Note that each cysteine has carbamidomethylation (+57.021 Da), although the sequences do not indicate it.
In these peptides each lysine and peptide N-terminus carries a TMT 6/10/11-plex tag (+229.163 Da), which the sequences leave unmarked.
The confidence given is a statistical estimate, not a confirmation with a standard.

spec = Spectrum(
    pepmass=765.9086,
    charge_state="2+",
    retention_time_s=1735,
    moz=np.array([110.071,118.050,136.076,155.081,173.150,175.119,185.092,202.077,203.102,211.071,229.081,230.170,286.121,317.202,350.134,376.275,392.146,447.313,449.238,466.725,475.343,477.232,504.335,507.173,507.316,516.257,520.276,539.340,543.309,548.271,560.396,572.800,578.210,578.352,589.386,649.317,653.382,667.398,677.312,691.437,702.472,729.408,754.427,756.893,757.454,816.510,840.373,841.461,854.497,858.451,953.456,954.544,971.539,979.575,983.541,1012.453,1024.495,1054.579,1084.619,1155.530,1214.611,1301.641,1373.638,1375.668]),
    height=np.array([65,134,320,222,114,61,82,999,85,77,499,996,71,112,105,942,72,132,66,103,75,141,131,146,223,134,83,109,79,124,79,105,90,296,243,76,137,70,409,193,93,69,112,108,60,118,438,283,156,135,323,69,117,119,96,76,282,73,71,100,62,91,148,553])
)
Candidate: SCAEYIAMK
Match confidence: 99%
Explained intensity: 47%; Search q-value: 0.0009; Specificity: one end was not made by the enzyme
Peak annotations: 376.275 -> y1, 507.316 -> y2, 578.352 -> y3, 691.437 -> y4, 854.497 -> y5, 983.541 -> y6, 1054.579 -> y7, 1214.611 -> y8, 317.202 -> b1, 477.232 -> b2, 548.271 -> b3, 677.312 -> b4, 840.373 -> b5, 953.456 -> b6, 1024.495 -> b7, 1155.530 -> b8, 449.238 -> a2, 520.276 -> a3, 649.317 -> a4, 756.893 -> parent-H2O++, 136.076 -> immonium Y, 230.170 -> cleaved tag

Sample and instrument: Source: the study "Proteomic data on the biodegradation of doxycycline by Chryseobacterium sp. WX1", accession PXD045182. This sample is of Chryseobacterium sp. P567 origin. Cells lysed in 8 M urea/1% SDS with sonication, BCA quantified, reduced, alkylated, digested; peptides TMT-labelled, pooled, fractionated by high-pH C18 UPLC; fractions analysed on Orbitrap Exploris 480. Conditions of this sample: strain: WX1; material: cells; time: 24 h; medium: doxycycline degradation medium. The digestion used trypsin. The instrument in this experiment was Orbitrap Exploris 480; ions were fragmented by HCD.